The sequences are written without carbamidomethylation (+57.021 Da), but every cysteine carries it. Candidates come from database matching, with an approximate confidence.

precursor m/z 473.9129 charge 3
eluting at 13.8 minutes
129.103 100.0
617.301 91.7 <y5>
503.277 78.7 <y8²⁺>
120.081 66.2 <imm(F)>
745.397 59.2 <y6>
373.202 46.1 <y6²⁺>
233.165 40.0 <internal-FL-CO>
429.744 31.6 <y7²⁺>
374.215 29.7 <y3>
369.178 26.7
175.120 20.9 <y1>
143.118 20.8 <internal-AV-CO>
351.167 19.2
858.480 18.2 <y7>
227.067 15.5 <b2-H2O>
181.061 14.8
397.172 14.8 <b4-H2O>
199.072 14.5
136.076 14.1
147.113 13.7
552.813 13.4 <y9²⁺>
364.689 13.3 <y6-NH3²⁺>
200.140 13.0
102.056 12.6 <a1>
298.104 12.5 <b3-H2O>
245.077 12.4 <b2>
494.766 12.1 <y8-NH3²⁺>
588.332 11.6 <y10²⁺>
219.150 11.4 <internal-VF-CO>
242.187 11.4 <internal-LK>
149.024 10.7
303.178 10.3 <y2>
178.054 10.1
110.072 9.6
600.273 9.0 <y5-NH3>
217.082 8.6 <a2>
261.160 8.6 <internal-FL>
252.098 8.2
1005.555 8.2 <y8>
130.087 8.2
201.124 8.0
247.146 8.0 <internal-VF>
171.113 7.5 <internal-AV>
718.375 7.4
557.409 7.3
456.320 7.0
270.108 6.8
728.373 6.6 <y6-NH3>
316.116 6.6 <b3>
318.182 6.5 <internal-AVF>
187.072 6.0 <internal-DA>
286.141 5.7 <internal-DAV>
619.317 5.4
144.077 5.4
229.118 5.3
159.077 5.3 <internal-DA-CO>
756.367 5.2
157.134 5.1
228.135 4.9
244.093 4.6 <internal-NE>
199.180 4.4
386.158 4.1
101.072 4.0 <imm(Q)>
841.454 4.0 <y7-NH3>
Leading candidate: EDAVFLKNEAQR
ID confidence: 99%
Molecular formula: C61H98N18O21; Monoisotopic mass: 1418.7154 Da; Precursor error: +1.0 ppm; Explained intensity: 69%; Cleavages seen: 9 of 11; Order taken from the database: E1-D2, N8-E9

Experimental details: Digestion enzyme: trypsin. Tandem mass spectra were obtained on Q Exactive Plus.